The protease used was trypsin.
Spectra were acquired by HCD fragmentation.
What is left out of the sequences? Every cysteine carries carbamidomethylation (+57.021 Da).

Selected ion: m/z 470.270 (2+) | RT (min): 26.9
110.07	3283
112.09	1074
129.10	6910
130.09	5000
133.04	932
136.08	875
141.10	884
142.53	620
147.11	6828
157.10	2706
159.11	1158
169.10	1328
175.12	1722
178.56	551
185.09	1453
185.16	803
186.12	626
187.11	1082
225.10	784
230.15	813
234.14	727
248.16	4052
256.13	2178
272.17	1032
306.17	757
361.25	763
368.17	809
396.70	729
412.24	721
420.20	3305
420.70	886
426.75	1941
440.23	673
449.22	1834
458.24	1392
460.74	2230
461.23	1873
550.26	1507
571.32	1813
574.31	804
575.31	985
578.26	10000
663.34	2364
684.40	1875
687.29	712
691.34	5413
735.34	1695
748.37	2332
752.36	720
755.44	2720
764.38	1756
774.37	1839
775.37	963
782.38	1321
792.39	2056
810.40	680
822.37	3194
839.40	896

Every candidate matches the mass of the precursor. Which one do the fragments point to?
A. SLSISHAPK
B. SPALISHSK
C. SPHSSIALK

B fits best.

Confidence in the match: 90%
Labelled peaks:
| m/z | ion |
|---|---|
| 110.07 | H immonium |
| 129.10 | y1-18 |
| 130.09 | y1-17 |
| 147.11 | y1 |
| 157.10 | a2 |
| 185.09 | b2 |
| 234.14 | y2 |
| 256.13 | b3 |
| 426.75 | y8^2 |
| 440.23 | y4-18 |
| 458.24 | y4 |
| 571.32 | y5 |
| 684.40 | y6 |
| 755.44 | y7 |